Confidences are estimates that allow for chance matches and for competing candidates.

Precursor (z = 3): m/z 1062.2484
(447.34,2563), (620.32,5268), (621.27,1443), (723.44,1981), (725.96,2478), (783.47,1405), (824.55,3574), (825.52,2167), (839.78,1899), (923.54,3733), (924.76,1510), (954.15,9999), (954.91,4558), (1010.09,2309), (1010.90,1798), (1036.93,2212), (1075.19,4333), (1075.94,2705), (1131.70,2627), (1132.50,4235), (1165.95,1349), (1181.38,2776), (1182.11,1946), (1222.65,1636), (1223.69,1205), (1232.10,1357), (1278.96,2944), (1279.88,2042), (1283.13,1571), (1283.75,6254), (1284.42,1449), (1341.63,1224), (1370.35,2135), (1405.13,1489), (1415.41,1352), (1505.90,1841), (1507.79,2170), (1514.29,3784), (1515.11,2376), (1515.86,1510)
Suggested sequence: (tmt)-QFDLSSGK(tmt)EINGGDLEIVTFEAK(tmt) - 99%
Mods: a TMT 6/10/11-plex tag on the N-terminus, a TMT 6/10/11-plex tag on K8 and a TMT 6/10/11-plex tag on K23; Formula: C134[13C]12H233N30[15N]3O45; Calculated mass: 3183.7272 Da; Matched intensity: 50%; Bonds covered: 8 of 22
Explained peaks: y2 at 447.34, y4 at 723.44, y5 at 824.55, y6 at 923.54, y12 at 1507.79, y20++ at 1283.13, b3 at 620.32, b11++ at 839.78, b14++ at 954.15, b16++ at 1075.19, b17++ at 1131.70, b18++ at 1181.38, b19++ at 1232.10, b19-H2O++ at 1222.65, y11++ or b9++ at 725.96, b22++ or y22-H2O++ at 1405.13, b3 M+1 at 621.27, y5 M+1 at 825.52

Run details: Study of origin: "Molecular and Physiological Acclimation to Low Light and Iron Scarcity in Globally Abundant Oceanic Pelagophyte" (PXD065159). Taxonomy: Pelagomonas calceolata. The digestion used trypsin. Fragmentation by CID; spectra measured on LTQ Orbitrap Velos. Fragment masses are of low resolution, good to about 0.5 m/z.